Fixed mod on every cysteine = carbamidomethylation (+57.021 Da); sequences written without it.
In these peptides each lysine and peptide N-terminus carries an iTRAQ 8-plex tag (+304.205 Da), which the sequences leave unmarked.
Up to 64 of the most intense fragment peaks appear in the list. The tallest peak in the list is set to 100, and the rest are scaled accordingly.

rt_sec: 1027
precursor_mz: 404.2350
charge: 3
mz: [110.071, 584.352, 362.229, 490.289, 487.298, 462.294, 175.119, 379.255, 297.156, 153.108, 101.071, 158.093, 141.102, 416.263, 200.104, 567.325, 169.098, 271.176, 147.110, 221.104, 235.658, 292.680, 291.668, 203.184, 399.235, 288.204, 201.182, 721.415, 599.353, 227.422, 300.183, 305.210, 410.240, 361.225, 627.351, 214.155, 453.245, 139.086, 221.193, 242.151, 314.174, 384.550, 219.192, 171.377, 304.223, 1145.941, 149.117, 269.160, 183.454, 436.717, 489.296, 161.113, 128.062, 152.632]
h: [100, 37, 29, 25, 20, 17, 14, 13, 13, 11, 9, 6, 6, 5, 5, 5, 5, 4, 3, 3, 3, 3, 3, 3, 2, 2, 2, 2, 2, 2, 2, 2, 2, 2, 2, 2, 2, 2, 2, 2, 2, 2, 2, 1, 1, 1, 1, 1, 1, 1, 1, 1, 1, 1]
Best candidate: GQHPAQLR (prob. 0.99)
Calculated monoisotopic mass: 1209.6885 Da | Intensity explained: 83% | Bonds covered: 7 of 7 | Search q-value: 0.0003 | Precursor neutral mass: 1209.683 Da | Stretches of unproven order: none
Matched peaks:
* 101.071 = immonium Q
* 110.071 = immonium H
* 141.102 = int(PA-CO)
* 158.093 = y1-NH3+
* 169.098 = int(PA)
* 175.119 = y1+
* 200.104 = int(AQ)
* 214.155 = int(QL-CO)
* 242.151 = int(QL)
* 271.176 = y2-NH3+
* 288.204 = y2+
* 292.680 = y5++
* 297.156 = int(PAQ)
* 305.210 = intact tag
* 314.174 = b3++
* 362.229 = b1+
* 399.235 = y3-NH3+
* 410.240 = int(PAQL)
* 416.263 = y3+
* 453.245 = b6-H2O++
* 462.294 = a2+
* 487.298 = y4+
* 490.289 = b2+
* 567.325 = y5-NH3+
* 584.352 = y5+
* 599.353 = a3+
* 627.351 = b3+
* 721.415 = y6+

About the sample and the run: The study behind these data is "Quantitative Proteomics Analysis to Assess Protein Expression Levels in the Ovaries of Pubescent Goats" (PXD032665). Sample from Capra hircus. Experimental condition: strain: Anhui white goat; material: ovary; itraq mix: prepubertal and pubertal ovaries. Protease: trypsin. Which instrument? Q Exactive HF.